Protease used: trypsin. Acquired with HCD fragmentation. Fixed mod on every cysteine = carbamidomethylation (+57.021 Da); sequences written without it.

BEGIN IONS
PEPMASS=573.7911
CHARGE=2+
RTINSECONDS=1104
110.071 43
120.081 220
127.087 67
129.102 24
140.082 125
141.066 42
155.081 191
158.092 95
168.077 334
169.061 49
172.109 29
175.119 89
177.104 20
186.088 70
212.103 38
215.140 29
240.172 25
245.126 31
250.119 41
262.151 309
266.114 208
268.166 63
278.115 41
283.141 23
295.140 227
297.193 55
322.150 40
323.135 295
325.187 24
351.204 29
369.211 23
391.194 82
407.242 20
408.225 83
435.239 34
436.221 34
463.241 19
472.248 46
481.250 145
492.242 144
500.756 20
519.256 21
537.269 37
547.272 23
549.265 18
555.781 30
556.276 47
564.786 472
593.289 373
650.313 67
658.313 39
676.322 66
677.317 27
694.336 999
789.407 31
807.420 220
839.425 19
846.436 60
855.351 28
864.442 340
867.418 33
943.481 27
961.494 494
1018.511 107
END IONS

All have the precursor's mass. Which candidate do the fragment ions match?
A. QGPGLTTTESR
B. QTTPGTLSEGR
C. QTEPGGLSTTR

Option A: QGPGLTTTESR.

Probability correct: 99%
Assignments:
175.119  y1
262.151  y2
391.194  y3
492.242  y4
593.289  y5
694.336  y6
807.420  y7
864.442  y8
961.494  y9
481.250  y9++
1018.511  y10
186.088  b2
283.141  b3
245.126  y2-NH3
676.322  y6-H2O
789.407  y7-H2O
846.436  y8-H2O
943.481  y9-H2O
472.248  y9-H2O++
500.756  y10-H2O++
168.077  b2-H2O
169.061  b2-NH3
266.114  b3-NH3
322.150  b4-H2O
323.135  b4-NH3
435.239  b5-H2O
436.221  b5-NH3
537.269  b6-NH3
867.418  b9-H2O
158.092  a2
564.786  precursor-H2O++
127.087  int(GP-CO)
155.081  int(GP)
212.103  int(GPG)
215.140  int(LT)
268.166  int(PGL)
325.187  int(GPGL)
369.211  int(PGLT)